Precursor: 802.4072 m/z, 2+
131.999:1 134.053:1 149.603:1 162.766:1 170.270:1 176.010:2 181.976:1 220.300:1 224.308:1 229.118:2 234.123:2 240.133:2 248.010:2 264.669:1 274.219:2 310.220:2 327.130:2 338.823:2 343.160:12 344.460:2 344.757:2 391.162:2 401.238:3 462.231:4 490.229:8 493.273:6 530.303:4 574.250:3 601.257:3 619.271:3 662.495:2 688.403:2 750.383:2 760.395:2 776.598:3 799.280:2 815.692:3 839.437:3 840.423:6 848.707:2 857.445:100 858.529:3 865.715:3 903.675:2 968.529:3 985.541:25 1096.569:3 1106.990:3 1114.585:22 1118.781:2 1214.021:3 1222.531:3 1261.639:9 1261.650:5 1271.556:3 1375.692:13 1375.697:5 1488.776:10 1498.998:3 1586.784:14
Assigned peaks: 857.445 = y7, 985.541 = y8, 1114.585 = y9, 343.160 = b3, 1488.776 = y12, 490.229 = b4, 840.423 = y7-NH3, 493.273 = y8++, 1261.650 = y10, 1375.697 = y11, 530.303 = y4, 462.231 = a4, 619.271 = b5, 601.257 = b5-H2O, 839.437 = y7-H2O, 1096.569 = y9-H2O, 760.395 = y6, 229.118 = b2, 391.162 = internal-NFE
Call: DLNFEKPTEIQNR [99%]
Formula: C69H110N20O24
Theoretical neutral mass: 1602.8002 Da
Mass error: -0.2 ppm
Organism: Staphylococcus aureus
Precursor neutral mass: 1602.800 Da
Order not fixed by the main ion series: T8-E9, I10-R13

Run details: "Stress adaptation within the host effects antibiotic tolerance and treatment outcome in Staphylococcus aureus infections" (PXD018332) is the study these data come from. Biological source: Staphylococcus aureus. The study asks how host-mediated stress (acidic pH, neutrophils, murine abscesses) and antibiotic treatment promote antibiotic-tolerant persisters in Staphylococcus aureus. Proteomics of insoluble protein fractions was used to link protein aggregation with dormancy and regrowth. The peptides come from proteins digested with trypsin. Instrument for these spectra: Q Exactive.